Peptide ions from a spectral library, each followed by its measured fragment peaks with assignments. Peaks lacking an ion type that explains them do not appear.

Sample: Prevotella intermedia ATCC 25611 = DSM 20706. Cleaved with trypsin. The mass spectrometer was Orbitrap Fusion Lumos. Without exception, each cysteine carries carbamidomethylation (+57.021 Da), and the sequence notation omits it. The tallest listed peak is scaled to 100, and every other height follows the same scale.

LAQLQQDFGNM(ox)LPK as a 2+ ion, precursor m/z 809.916
101.0705  66.21 (immonium Q) | 129.1017  22.41 (y_1-H2O+) | 147.1124  22.21 (y_1+) | 157.1331  39.86 (a_2+) | 185.1280  63.83 (b_2+) | 226.1549  16.51 (y_2-H2O+)
244.1652  56.26 (y_2+) | 313.1866  100.00 (b_3+) | 357.2493  59.75 (y_3+) | 426.2706  14.95 (b_4+) | 675.3489  26.81 (y_6+) | 758.4216  14.54 (y_7-CH4SO+)
822.4160  22.57 (y_7+) | 873.4427  20.47 (y_8-CH4SO+) | 937.4445  31.88 (y_8+) | 1001.5065  15.86 (b_9+) | 1065.5004  26.22 (y_9+) | 1129.5648  15.13 (y_10-CH4SO+)
1193.5586  17.27 (y_10+) | 1242.6487  15.28 (y_11-CH4SO+)
Match confidence: high

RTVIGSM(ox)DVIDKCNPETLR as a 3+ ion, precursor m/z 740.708
175.1181  51.51 (y_1+) | 371.2278  23.89 (internal TVIG) | 438.7159  14.32 (b_8++) | 470.3075  33.24 (b_4+) | 509.2601  34.94 (y_8++) | 566.7720  18.98 (y_9++)
567.2729  22.28 (y_9++ M+1) | 614.3598  13.01 (b_6+) | 615.3450  77.42 (y_5+) | 719.3738  96.70 (precursor-CH4SO+++) | 729.3858  41.14 (y_6+) | 803.3882  13.19 (b_14++)
812.4235  63.69 (b_8-CH4SO+) | 876.4224  72.96 (b_8+) | 889.4164  100.00 (y_7+) | 911.4922  23.71 (b_9-CH4SO+) | 975.4881  42.07 (b_9+) | 1017.5082  27.81 (y_8+)
1023.4916  16.23 (b_18++) | 1088.5759  16.21 (b_10+) | 1132.5371  90.21 (y_9+) | 1139.6040  26.62 (b_11-CH4SO+) | 1203.6023  24.75 (b_11+) | 1245.6208  39.66 (y_10+)
Match confidence: high

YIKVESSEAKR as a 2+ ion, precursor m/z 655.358
136.0753  26.20 (immonium Y) | 175.1189  15.92 (y_1+) | 249.1595  46.53 (a_2+) | 277.1548  11.79 (b_2+) | 405.2484  9.47 (b_3+) | 517.2861  100.00 (y_9++)
677.3572  24.54 (y_6+) | 806.4003  74.51 (y_7+) | 905.4706  76.71 (y_8+) | 1033.5627  51.27 (y_9+)
Match confidence: high

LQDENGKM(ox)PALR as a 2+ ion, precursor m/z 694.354
112.0871  10.25 (immonium R-NH3) | 175.1186  44.95 (y_1+) | 225.1235  27.37 (b_2-NH3+) | 242.1499  54.39 (b_2+) | 357.1766  22.09 (b_3+) | 456.2928  80.37 (y_4+)
539.3291  29.15 (y_5-CH4SO+) | 541.7830  23.91 (y_10-CH4SO++) | 573.7819  39.09 (y_10++) | 603.3298  33.69 (y_5+) | 629.2985  27.93 (y_11-NH3++) | 637.8115  21.11 (y_11++)
662.3542  100.00 (precursor-CH4SO++) | 788.4444  23.23 (y_7+) | 838.4922  27.08 (y_8-CH4SO+) | 902.4881  28.91 (y_8+) | 967.5385  19.85 (y_9-CH4SO+) | 1031.5248  22.18 (y_9+)
1082.5596  96.34 (y_10-CH4SO+) | 1146.5577  68.16 (y_10+)
Match confidence: high